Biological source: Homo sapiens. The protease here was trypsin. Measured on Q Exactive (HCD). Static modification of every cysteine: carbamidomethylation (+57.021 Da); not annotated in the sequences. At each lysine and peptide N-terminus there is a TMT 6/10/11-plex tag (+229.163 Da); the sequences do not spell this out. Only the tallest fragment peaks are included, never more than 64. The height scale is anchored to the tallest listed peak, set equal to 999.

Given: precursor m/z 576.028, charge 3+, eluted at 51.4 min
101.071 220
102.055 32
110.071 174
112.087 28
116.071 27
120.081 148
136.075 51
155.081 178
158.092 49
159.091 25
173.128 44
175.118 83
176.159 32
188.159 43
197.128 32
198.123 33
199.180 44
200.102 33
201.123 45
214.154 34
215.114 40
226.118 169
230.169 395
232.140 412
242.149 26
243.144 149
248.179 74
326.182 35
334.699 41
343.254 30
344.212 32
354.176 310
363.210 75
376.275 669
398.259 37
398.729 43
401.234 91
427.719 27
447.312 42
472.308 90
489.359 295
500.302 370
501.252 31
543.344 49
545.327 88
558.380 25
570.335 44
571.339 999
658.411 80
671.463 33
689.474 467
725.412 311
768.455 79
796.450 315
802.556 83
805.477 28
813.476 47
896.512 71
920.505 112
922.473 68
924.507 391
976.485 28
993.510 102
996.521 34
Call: NGVAPGAQILSIK (confidence 99%)
Elemental formula: C72[13C]8H138N18[15N]2O21
Matched intensity: 70%
Species: Homo sapiens
Observed mass: 1725.062 Da
What each peak is: immonium Q (101.071), int PG (155.081), int LS-CO (173.128), int AQ (200.102), int LS (201.123), int QI-CO (214.154), int APG (226.118), intact tag (230.169), int QI (242.149), b1 (344.212), int PGAQ (354.176), y1 (376.275), b2 (401.234), a3 (472.308), y2 (489.359), b3 (500.302), a4 (543.344), y3-H2O (558.380), b4 (571.339), y4-H2O (671.463), y4 (689.474), b6 (725.412), a7 (768.455), b7 (796.450), y5 (802.556), a8 (896.512), b8 (924.507)